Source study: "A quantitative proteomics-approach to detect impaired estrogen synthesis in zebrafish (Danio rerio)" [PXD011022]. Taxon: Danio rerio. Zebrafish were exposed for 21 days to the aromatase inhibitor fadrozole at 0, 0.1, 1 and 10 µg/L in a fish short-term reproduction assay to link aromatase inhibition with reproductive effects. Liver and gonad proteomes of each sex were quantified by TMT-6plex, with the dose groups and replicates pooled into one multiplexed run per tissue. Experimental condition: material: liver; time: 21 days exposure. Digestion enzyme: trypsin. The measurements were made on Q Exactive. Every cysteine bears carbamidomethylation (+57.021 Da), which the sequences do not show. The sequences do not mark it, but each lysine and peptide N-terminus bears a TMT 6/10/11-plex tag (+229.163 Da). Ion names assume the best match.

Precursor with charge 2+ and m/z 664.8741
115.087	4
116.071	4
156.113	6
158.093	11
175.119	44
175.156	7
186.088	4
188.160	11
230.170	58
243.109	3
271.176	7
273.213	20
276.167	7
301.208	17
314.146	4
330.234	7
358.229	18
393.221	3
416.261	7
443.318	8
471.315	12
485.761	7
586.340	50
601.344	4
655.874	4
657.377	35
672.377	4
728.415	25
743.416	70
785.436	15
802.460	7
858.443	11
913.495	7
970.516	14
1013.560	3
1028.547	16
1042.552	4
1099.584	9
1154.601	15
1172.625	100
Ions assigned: 158.093 y1-NH3; 175.119 y1; 186.088 GQ internal; 230.170 whole tag; 243.109 GQG internal; 271.176 y2-NH3; 273.213 a1; 301.208 b1; 314.146 AGQG internal; 330.234 a2; 358.229 b2; 416.261 y4; 443.318 a3; 471.315 b3; 586.340 b4; 601.344 y6; 655.874 precursor-H2O^2; 657.377 b5; 672.377 y7; 728.415 b6; 743.416 y8; 785.436 b7; 858.443 y9; 913.495 b8; 970.516 b9; 1028.547 y11
Interpretation: AGLDAAGQGALR 99%
Mods: only the fixed ones | Theoretical neutral mass: 1327.7411 Da | Taxon: Danio rerio | Observed mass: 1327.734 Da | Residues whose order the peaks leave open: A10-L11